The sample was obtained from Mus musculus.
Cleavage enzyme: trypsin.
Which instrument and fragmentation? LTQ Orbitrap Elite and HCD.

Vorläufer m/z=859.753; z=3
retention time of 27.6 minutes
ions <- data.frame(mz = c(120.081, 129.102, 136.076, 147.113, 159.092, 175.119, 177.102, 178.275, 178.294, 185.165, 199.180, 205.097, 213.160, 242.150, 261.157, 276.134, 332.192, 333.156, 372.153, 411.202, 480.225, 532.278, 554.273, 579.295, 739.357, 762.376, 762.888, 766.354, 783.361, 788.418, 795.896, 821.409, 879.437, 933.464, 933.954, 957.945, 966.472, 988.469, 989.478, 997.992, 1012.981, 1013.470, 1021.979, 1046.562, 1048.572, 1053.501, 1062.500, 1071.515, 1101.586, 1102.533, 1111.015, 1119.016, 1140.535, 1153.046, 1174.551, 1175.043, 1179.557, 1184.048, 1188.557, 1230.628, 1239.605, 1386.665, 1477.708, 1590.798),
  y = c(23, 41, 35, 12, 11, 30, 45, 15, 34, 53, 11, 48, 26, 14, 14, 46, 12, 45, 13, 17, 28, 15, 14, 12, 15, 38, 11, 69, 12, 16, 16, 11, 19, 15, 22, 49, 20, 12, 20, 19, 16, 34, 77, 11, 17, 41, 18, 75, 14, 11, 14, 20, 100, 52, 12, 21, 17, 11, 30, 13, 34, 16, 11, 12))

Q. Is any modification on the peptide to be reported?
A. Negative.

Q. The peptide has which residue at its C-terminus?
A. Lysine (K).

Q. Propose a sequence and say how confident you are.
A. {"VLQNEQFELDMEEAIQKAEANK": "confident"}

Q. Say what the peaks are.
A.
185.165	a2
1053.501	y18-NH3^2+
129.102	y1-H2O
1239.605	y21^2+
213.160	b2
120.081	F immonium
1175.043	y20-NH3^2+ 13C
1119.016	y19^2+
788.418	y7
933.464	y16^2+
532.278	y5
1101.586	y10
261.157	y2
372.153	QNE internal
1230.628	y11
147.113	y1
988.469	b8
332.192	y3
1174.551	y20-NH3^2+